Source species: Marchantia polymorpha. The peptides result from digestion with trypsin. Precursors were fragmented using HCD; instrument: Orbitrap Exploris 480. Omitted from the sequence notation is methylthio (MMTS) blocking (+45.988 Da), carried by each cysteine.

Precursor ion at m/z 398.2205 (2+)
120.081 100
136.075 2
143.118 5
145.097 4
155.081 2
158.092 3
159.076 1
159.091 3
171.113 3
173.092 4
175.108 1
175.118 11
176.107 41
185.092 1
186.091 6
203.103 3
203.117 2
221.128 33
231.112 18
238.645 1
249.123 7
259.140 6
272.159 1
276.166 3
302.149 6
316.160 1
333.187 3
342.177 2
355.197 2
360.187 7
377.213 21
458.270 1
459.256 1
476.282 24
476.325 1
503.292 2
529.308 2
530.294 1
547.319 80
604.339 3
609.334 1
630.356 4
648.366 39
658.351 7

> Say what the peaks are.
y1 175.118; y2 276.166; y3 377.213; y4 476.282; y4 2+ 238.645; y5 547.319; y6 648.366; b2 249.123; y1-NH3 158.092; y2-NH3 259.140; y3-NH3 360.187; y4-H2O 458.270; y4-NH3 459.256; y5-H2O 529.308; y5-NH3 530.294; y6-H2O 630.356; b2-H2O 231.112; b3-H2O 302.149; a2 221.128; internal AV-CO 143.118; internal TA-CO 145.097; internal TA-H2O 155.081; internal AV 171.113; internal TA 173.092; internal TT-CO 175.108; internal TT-H2O 185.092; internal TT 203.103; internal TAV 272.159; immonium F 120.081

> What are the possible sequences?
FTAVTTR, 99%

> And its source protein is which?
J domain-containing protein (AXG93_4360s1070, A0A176W3W5), residues 325 to 331.

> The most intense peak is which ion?
What appears at m/z 120.081 is immonium F, namely the immonium ion of phenylalanine.

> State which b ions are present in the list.
b2.

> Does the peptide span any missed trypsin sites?
The peptide contains none.